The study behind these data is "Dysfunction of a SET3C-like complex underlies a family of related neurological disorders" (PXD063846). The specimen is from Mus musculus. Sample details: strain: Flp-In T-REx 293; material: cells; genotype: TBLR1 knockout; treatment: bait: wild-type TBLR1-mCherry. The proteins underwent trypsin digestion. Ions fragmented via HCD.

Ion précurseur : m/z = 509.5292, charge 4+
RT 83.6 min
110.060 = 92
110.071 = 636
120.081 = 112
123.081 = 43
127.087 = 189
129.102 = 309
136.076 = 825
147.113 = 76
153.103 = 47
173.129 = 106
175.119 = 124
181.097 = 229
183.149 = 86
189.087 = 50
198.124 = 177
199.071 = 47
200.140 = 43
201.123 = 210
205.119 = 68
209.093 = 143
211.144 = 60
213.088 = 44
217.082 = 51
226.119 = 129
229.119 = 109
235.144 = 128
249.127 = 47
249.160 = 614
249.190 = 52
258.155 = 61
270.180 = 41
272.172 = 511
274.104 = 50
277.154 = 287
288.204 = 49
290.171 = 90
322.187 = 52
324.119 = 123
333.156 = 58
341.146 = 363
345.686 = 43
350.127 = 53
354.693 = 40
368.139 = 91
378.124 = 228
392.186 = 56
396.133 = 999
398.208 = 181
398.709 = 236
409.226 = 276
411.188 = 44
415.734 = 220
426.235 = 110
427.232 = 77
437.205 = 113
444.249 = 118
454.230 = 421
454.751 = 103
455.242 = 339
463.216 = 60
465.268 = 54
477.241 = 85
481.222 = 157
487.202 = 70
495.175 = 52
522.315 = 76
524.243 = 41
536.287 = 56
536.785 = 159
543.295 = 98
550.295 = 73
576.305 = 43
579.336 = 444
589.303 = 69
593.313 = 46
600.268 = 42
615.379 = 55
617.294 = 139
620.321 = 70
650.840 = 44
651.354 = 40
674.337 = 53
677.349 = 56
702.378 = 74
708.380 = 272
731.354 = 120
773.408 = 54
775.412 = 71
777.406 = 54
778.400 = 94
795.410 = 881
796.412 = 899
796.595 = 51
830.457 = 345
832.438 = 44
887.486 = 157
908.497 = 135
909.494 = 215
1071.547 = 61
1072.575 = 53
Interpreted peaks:
129.102 → y1-H2O
136.076 → immonium Y
147.113 → y1
333.156 → b2
415.734 → y7^2
465.268 → y8^2
543.295 → b4
620.321 → y5
674.337 → b5
708.380 → b12^2
731.354 → b6
830.457 → y7
Suggested sequence: (cam)-M(ox)KPLMGVIYVPLTDKEK [less likely, 25%] or (cam)-MKPLM(ox)GVIYVPLTDKEK [less likely, 5%] or M(ox)K(cam)PLMGVIYVPLTDKEK [less likely, 5%]
Same sequence; the site is what is uncertain.
Precursor neutral mass: 2034.088 Da